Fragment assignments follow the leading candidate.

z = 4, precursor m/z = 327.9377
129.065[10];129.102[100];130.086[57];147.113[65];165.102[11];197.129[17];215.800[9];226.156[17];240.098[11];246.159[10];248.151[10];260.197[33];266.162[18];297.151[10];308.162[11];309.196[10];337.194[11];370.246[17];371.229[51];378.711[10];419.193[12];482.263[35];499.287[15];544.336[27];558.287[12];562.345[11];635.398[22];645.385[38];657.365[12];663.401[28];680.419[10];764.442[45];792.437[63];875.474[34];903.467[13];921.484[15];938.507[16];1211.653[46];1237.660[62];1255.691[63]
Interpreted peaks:
m/z 147.11: y(1)
m/z 260.20: y(2)
m/z 266.16: b(2)
m/z 246.16: b(4)^2+
m/z 562.35: b(5)
m/z 663.40: b(6)
m/z 792.44: b(7)
m/z 921.48: b(8)
m/z 129.10: y(1)-H2O
m/z 130.09: y(1)-NH3
m/z 370.25: y(3)-H2O
m/z 371.23: y(3)-NH3
m/z 499.29: y(4)-H2O
m/z 248.15: b(2)-H2O
m/z 544.34: b(5)-H2O
m/z 645.39: b(6)-H2O
m/z 903.47: b(8)-H2O
m/z 635.40: a(6)
m/z 764.44: a(7)
m/z 226.16: KP internal
Best match: HKPKATEEQLK (0.99)
Precursor error: +1.5 ppm; Bond coverage: 8 of 10; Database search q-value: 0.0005; Protein match: Albumin (ALB, P02769); Order not shown by the fragments: H1-K2, P3-K4

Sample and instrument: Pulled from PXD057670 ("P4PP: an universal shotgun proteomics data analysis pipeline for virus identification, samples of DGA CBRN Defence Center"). Culture supernatant lysed in LDS buffer with beta-mercaptoethanol, heated, sonicated, bead-disrupted; proteins bound to Sera-Mag beads (SP3), ethanol-washed, on-bead trypsin digestion 15 min at 50°C; LC-MS/MS on Q Exactive. Experimental condition: strain: Vero; material: cell culture supernatant; extract: SP3 bead-based trypsin digest. Protease for the digest: trypsin. MS used: Q Exactive.